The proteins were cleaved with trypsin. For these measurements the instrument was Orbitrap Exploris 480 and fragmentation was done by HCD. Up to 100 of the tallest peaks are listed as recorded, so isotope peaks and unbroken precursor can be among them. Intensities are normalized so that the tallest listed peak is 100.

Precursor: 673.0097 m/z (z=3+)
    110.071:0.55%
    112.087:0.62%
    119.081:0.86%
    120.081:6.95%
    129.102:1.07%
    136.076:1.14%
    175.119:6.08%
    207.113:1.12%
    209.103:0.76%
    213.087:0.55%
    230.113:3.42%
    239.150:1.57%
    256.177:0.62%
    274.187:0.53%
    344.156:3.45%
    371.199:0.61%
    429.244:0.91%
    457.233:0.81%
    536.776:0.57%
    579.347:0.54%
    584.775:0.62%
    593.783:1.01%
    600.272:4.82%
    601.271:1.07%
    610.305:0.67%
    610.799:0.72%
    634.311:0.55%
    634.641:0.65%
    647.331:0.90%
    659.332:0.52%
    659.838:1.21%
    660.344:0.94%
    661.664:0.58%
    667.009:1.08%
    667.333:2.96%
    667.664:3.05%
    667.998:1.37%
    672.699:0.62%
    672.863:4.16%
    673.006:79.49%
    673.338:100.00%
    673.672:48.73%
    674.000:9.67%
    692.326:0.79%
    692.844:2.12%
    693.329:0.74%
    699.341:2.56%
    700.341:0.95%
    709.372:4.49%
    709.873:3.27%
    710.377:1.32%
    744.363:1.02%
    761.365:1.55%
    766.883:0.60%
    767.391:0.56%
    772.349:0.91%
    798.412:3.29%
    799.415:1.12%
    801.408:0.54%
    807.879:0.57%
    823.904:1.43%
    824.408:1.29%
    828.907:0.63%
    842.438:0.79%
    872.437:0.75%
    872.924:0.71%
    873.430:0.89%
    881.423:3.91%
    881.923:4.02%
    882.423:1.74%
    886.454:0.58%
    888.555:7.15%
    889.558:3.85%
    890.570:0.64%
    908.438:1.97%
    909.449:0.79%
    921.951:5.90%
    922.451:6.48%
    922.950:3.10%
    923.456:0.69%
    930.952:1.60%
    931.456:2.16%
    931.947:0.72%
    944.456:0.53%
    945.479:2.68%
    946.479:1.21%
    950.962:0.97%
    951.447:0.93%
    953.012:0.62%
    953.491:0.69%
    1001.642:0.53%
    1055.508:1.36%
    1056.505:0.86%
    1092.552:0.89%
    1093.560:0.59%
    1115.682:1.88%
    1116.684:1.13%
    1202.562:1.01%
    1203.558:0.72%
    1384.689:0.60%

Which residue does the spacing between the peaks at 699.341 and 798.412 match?
The gap is 99.071, which matches valine (V), residue mass 99.068.

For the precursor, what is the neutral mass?
2016.007 Da = 3 × (m/z − 1.00728).

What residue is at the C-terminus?
Arginine, written R.

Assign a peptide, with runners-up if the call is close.
VRDNDVVFFFNFRADR (confident)

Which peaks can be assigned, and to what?
112.087: imm R-NH3
120.081: b2-NH3^2+
175.119: y1
239.150: b2-NH3
256.177: b2
344.156: y3-NH3
371.199: b3
536.776: y8^2+
600.272: b5
601.271: b5 13C
610.305: y9^2+
647.331: y5-NH3
659.838: y10^2+
660.344: y10^2+ 13C
667.009: parent-H2O^3+
667.333: parent-NH3^3+
667.664: parent-NH3^3+ 13C
667.998: parent-NH3^3+ 13C2
673.006: parent^3+
673.338: parent^3+ 13C
673.672: parent^3+ 13C2
674.000: parent^3+ 13C3
699.341: b6
700.341: b6 13C
709.372: y11^2+
709.873: y11^2+ 13C
710.377: y11^2+ 13C2
761.365: y6-NH3
766.883: y12^2+
767.391: y12^2+ 13C
798.412: b7
799.415: b7 13C
823.904: y13^2+
824.408: y13^2+ 13C
828.907: b13^2+
881.423: y14^2+
881.923: y14^2+ 13C
882.423: y14^2+ 13C2
908.438: y7-NH3
909.449: y7-NH3 13C
921.951: b15^2+
922.451: b15^2+ 13C
922.950: b15^2+ 13C2
923.456: b15^2+ 13C3
945.479: b8
946.479: b8 13C
950.962: y15-NH3^2+
1055.508: y8-NH3
1056.505: y8-NH3 13C
1092.552: b9
1093.560: b9 13C
1202.562: y9-NH3
1203.558: y9-NH3 13C
Probable second peptide in the scan: TQNIPVIFLTAK, charge 2, m/z 672.90; its peaks: b2 230.113, y5 579.347, y8 888.555, y9 1001.642, y10 1115.682